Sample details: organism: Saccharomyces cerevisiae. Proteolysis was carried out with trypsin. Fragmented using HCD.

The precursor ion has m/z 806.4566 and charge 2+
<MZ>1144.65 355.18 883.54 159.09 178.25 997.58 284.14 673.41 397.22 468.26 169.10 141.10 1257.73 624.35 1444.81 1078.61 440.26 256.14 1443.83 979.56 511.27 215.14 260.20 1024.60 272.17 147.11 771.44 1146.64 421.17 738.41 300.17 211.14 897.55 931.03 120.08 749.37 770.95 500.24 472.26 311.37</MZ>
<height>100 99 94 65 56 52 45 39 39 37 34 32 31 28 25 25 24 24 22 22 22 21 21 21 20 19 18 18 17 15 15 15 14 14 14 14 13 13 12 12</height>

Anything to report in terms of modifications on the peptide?
Nope.

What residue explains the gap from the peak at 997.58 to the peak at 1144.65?
Difference 147.07, in line with phenylalanine (F) (residue mass 147.07).

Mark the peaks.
[(120.08, "F immonium"), (141.10, "a2"), (147.11, "y1"), (159.09, "W immonium"), (169.10, "b2"), (211.14, "PI internal"), (256.14, "PW-CO internal"), (260.20, "y2"), (272.17, "WI-CO internal"), (284.14, "PW internal"), (300.17, "WI internal"), (355.18, "b3"), (397.22, "PWI internal"), (440.26, "a4"), (468.26, "b4"), (511.27, "NPIW internal"), (624.35, "PIWNI internal"), (673.41, "y5"), (883.54, "y7"), (997.58, "y8"), (1144.65, "y9"), (1257.73, "y10")]

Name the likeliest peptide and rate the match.
APWIFNPIWNIIK
How sure: almost certain
Next best: none close

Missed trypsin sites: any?
No missed cleavages.

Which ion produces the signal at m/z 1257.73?
Ion y10 is the peak at m/z 1257.73: the last 10 residues (IFNPIWNIIK), charge 1+.

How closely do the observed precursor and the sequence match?
The mass error is +0.8 ppm, as the calculated m/z is 806.4559.

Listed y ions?
y1, y2, y5, y7, y8, y9 and y10.